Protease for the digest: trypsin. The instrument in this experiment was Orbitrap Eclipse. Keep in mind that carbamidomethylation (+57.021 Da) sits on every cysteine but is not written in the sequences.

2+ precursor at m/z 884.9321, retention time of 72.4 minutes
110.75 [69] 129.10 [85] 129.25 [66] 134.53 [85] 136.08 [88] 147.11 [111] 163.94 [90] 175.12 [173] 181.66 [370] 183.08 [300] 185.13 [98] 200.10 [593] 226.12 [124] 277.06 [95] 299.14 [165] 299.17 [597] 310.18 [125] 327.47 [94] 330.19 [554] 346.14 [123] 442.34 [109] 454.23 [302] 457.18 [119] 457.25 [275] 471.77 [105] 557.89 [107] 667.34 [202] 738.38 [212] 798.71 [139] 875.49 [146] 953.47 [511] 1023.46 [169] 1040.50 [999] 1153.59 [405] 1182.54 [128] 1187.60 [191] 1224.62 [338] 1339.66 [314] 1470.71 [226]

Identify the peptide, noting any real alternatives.
AQVMDALSSQANVSGYK (near certain, 99%)

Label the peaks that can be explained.
129.10 -> y1-H2O | 136.08 -> imm. Y | 147.11 -> y1 | 183.08 -> b2-NH3 | 185.13 -> internal-AL | 200.10 -> b2 | 299.17 -> b3 | 310.18 -> y2 | 346.14 -> internal-VMD | 454.23 -> y4 | 667.34 -> y6 | 738.38 -> y7 | 953.47 -> y9 | 1040.50 -> y10 | 1153.59 -> y11 | 1224.62 -> y12 | 1339.66 -> y13 | 1470.71 -> y14